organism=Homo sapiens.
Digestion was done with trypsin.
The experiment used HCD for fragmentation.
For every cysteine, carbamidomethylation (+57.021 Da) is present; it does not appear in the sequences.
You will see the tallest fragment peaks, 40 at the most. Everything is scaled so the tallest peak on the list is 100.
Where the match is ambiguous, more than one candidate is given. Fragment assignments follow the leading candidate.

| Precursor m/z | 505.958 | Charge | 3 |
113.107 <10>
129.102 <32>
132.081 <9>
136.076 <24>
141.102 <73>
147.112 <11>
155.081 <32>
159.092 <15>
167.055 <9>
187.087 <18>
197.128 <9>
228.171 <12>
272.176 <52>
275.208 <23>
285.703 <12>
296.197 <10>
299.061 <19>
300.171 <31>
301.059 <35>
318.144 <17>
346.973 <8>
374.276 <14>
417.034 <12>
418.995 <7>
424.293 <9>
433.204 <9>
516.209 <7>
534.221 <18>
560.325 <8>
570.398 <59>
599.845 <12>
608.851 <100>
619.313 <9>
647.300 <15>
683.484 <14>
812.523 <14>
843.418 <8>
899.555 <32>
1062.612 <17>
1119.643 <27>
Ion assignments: {"y1 +K": 147.112, "y2 +K": 275.208, "y3 +V": 374.276, "y5 +PV": 570.398, "y5++": 285.703, "y6 +L": 683.484, "y7 +E": 812.523, "y8 +S": 899.555, "y9 +Y": 1062.612, "y10 +G": 1119.643, "y10++": 560.325, "y11++ +P": 608.851, "b2 +IW": 300.171, "y1-H2O": 129.102, "y11-H2O++": 599.845, "a2": 272.176, "int PG": 155.081, "int PV": 197.128, "int VK": 228.171, "int PVV": 296.197, "int PGY": 318.144, "int PVVK": 424.293, "int PGYSE": 534.221, "int PGYSEL": 647.300, "imm. Y": 136.076, "imm. W": 159.092}
Hits: {"IWPGYSELPVVKK": "99%"}
Formula: C74H114N16O18
Monoisotopic mass: 1514.8497 Da
Bonds covered: 10 of 12
Protein: Cyclin-dependent kinase 11A (CDK11A, Q9UQ88)
Position in protein: 649-661
Species: Homo sapiens
Observed mass: 1514.852 Da
Order not fixed by the main ion series: I1-W2, P9-V10